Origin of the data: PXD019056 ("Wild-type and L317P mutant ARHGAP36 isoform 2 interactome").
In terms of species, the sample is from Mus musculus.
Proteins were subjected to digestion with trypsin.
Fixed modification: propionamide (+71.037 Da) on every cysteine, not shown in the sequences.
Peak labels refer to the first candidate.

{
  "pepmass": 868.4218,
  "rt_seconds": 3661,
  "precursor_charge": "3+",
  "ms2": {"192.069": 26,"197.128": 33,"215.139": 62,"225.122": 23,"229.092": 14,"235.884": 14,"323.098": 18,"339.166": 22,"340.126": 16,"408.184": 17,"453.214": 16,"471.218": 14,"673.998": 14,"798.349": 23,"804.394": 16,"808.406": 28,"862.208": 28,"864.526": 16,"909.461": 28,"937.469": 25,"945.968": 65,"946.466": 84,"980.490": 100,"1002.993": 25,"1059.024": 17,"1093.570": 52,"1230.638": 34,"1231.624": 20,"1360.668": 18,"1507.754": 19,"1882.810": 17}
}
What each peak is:
808.406,y7+
909.461,y8+ +T
980.490,y9+ +A
1093.570,y10+ +I
1230.638,y11+ +H
804.394,y14++ +TFE
945.968,y16++ +PW
1002.993,y17++ +N
471.218,b4+
937.469,y16-NH3++
225.122,b2-H2O+
339.166,b3-H2O+
453.214,b4-H2O+
215.139,a2+
229.092,internal NN
798.349,internal PWTFEH
946.466,y16++ isotope
Call: ELNNQNPWTFEHIATANMFGIR (highly likely, 90%)
Precursor mass error: +1.9 ppm; Backbone bonds with an ion: 9 of 21; Protein: Large ribosomal subunit protein uL16m (Mrpl16, Q99N93); Position in protein: 206-227; Protein's organism: Mus musculus; Precursor neutral mass: 2602.244 Da; Order taken from the database: E1-N4, P7-W8, T9-E11, A16-R22